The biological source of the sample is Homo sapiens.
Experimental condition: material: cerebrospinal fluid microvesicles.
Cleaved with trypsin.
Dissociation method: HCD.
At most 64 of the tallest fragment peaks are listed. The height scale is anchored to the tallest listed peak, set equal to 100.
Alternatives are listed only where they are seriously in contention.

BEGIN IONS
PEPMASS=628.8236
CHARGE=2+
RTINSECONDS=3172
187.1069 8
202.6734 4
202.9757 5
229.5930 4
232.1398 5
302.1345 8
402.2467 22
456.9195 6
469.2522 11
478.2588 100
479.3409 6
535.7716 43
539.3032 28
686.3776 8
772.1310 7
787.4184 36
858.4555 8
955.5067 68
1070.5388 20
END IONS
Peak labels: 232.1398 y2; 402.2467 y4; 539.3032 y5; 686.3776 y6; 787.4184 y7; 858.4555 y8; 955.5067 y9; 478.2588 y9^2; 1070.5388 y10; 535.7716 y10^2; 187.1069 b2; 302.1345 b3; 469.2522 y9-H2O^2
Possible peptides:
#1 SVDPATFHGLGR (99%)
Modified residues: none
Theoretical neutral mass: 1255.6309 Da
Intensity explained: 92%
Bond coverage: 8 of 11
Source protein: Reticulon-4 receptor (RTN4R, Q9BZR6)
Position in protein: 120-131
Species: Homo sapiens
Neutral mass: 1255.633 Da